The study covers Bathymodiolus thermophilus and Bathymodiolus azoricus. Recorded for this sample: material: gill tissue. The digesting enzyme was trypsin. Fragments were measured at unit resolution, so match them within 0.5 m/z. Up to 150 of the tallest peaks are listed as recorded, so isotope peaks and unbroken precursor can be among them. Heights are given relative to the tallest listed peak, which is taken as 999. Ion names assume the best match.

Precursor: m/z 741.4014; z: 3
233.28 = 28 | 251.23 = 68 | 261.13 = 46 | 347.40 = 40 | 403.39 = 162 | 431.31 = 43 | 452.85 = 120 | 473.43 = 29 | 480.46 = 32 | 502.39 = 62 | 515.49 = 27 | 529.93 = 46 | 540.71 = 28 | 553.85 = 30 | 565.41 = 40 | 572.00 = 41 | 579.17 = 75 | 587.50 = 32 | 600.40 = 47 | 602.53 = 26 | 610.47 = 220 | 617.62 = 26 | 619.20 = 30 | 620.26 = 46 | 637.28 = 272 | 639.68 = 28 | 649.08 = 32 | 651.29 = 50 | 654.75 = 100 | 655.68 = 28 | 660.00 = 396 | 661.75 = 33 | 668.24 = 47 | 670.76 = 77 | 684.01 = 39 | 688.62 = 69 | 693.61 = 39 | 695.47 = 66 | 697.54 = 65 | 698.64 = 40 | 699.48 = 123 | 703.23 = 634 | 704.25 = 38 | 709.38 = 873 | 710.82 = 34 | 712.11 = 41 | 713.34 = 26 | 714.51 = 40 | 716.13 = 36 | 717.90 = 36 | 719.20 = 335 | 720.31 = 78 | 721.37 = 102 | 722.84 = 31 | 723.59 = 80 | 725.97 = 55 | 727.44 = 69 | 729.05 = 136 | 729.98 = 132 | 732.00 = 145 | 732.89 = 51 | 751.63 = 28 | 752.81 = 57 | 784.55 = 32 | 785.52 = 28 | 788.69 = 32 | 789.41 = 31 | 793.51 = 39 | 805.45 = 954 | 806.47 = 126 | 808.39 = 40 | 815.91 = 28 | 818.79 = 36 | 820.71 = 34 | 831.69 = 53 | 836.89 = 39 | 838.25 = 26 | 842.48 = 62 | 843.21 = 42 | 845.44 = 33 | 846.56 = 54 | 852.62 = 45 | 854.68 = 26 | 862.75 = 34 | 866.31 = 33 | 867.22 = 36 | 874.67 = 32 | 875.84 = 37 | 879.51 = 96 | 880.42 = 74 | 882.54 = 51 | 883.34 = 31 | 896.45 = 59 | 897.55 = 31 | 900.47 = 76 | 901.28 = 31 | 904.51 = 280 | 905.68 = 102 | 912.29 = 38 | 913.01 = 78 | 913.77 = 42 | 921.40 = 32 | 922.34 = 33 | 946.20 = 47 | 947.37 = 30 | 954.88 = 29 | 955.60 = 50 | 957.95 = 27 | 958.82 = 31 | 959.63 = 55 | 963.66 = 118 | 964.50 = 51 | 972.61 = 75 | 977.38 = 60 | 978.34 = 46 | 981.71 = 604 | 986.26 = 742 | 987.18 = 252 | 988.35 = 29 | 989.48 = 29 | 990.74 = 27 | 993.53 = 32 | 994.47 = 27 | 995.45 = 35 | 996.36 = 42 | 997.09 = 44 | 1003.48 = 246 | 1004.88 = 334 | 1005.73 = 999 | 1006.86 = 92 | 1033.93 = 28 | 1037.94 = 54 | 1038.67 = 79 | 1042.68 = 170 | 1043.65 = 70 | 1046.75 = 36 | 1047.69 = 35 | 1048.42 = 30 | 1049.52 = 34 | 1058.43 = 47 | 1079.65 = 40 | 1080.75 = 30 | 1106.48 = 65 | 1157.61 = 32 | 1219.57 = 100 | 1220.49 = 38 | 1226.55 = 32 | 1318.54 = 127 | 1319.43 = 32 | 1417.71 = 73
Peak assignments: 805.45 = y7, 709.38 = b13^2+, 981.71 = y18^2+ or b18^2+, 660.00 = b12^2+, 719.20 = b6, 904.51 = y8, 1003.48 = y9, 610.47 = b11^2+, 403.39 = y7^2+, 1318.54 = b12, 806.47 = y7 13C, 452.85 = y8^2+, 905.68 = y8 13C, 1219.57 = b11, 720.31 = b6 13C, 1417.71 = b13, 1106.48 = b10, 620.26 = b5, 431.31 = y4, 1220.49 = b11 13C, 1049.52 = b9, 921.40 = b8, 1319.43 = b12 13C
Hits:
#1 FIPDFVTTQGIVVPNYVANK (secure)
Mods: none; Theoretical neutral mass: 2221.1783 Da; Error: +1.8 ppm; Intensity explained: 36%; Cleavages seen: 9 of 19; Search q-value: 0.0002